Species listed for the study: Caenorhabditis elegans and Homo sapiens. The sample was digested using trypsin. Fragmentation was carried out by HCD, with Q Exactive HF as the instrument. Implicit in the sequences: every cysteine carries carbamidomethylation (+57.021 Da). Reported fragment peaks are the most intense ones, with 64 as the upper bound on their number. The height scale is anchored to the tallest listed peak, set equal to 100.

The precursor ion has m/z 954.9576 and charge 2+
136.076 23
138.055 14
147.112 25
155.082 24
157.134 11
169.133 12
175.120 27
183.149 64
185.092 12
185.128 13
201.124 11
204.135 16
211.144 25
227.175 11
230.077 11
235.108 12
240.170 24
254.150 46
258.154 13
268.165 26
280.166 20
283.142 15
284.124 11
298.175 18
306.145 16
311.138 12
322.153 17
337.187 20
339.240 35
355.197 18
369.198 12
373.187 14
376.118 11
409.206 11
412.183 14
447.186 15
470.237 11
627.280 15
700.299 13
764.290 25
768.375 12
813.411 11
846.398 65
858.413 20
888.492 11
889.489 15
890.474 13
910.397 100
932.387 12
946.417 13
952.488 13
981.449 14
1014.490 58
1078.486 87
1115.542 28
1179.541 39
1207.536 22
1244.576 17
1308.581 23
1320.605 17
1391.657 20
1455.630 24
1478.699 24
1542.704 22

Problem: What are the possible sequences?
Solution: {"VGPLSFETPAPGEM(ox)AFDK": "95%"}

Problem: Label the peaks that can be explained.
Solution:
- 147.112: y1 +K
- 409.206: y3 +FD
- 627.280: y5 +M(ox)A
- 910.397: y8 +PGE
- 981.449: y9 +A
- 1078.486: y10 +P
- 1179.541: y11 +T
- 1308.581: y12 +E
- 1455.630: y13 +F
- 1542.704: y14 +S
- 254.150: b3 +VGP
- 846.398: y8-64
- 1014.490: y10-64
- 1115.542: y11-64
- 1244.576: y12-64
- 813.411: b8-18
- 268.165: int. GPL
- 280.166: int. PLS-18
- 284.124: int. PGE
- 298.175: int. PLS
- 355.197: int. GPLS

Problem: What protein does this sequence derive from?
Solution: AFG3-like protein spg-7 (spg-7, Q9N3T5, Caenorhabditis elegans), residues 655 to 672.